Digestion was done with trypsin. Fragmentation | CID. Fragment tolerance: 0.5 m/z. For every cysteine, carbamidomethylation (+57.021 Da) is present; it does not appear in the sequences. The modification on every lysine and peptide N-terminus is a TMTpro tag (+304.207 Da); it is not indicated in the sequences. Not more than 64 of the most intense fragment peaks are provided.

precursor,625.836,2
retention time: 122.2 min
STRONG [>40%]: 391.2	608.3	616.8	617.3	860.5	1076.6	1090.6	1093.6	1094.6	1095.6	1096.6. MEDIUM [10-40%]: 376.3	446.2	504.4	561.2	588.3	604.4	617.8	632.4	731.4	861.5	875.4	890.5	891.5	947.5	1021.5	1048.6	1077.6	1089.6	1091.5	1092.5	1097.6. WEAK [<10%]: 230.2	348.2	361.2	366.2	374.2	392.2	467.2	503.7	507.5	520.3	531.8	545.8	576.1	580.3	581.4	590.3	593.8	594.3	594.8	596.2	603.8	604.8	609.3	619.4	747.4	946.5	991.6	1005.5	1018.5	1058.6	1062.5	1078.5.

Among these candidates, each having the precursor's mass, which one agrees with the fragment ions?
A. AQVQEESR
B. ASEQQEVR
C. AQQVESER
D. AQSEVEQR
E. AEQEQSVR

(C)
Matches (b and y ions) = 11 for A, 4 for B, 13 for C, 7 for D and 7 for E.

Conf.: 99%
Peak labels: 616.8 p-H2O^2+, 860.5 b5, 391.2 y3, 1076.6 b7, 731.4 b4, 376.3 b1, 875.4 y7, 504.4 b2, 632.4 b3, 604.4 a3, 1048.6 a7, 861.5 b5 isotope, 1077.6 b7 isotope, 947.5 b6, 374.2 y3-NH3 or y6^2+, 1058.6 b7-H2O, 747.4 y6, 520.3 y4, 348.2 a1, 392.2 y3 isotope, 619.4 y5